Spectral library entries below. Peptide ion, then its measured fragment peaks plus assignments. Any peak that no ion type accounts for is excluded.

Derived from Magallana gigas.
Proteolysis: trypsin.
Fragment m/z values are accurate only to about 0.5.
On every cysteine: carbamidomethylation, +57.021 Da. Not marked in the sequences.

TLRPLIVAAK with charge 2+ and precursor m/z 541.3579
218.14 0.12 (y2)
289.24 0.15 (y3)
371.33 0.11 (b3)
388.32 0.12 (y4)
397.47 0.24 (b7++)
433.04 0.38 (b8++)
532.35 1.00 (parent-H2O++)
694.42 0.30 (b6)
695.44 0.16 (b6 isotope)
711.48 0.17 (y7)
793.47 0.37 (b7)
794.49 0.19 (b7 isotope)
864.51 0.40 (b8)
935.56 0.60 (b9)
936.54 0.26 (b9 isotope)
How sure: very strong

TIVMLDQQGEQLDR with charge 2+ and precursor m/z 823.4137
403.31 0.16 (y3)
531.30 0.34 (y4)
540.26 0.14 (b5-H2O)
558.34 0.20 (b5)
660.38 0.20 (y5)
666.92 0.38 (y11++)
716.52 1.00 (y12++)
801.46 0.36 (b7)
802.43 0.18 (b7 isotope)
845.46 0.32 (y7)
929.45 0.35 (b8)
930.43 0.16 (b8 isotope)
973.44 0.27 (y8)
1088.48 0.83 (y9)
1089.46 0.41 (y9 isotope)
1115.48 0.25 (b10)
1116.54 0.16 (b10 isotope)
1201.57 0.33 (y10)
1332.62 0.24 (y11)
1333.65 0.14 (y11 isotope)
1356.76 0.17 (b12)
1357.72 0.14 (b12 isotope)
How sure: very strong

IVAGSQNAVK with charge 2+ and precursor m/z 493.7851
185.14 0.14 (a2)
213.13 0.21 (b2)
284.26 0.04 (b3)
341.20 0.01 (b4)
378.87 0.02 (y8-H2O++)
387.86 0.10 (y8++)
431.30 0.01 (y4)
437.46 0.04 (y9++)
484.91 0.13 (parent-H2O++)
646.41 0.04 (y6)
647.35 0.01 (y6 isotope)
703.39 0.13 (y7)
704.36 0.02 (y7 isotope)
741.38 0.01 (b8)
756.43 0.02 (y8-H2O)
757.41 0.02 (y8-NH3)
774.42 1.00 (y8)
775.36 0.18 (y8 isotope)
840.44 0.04 (b9)
841.41 0.01 (b9 isotope)
How sure: very strong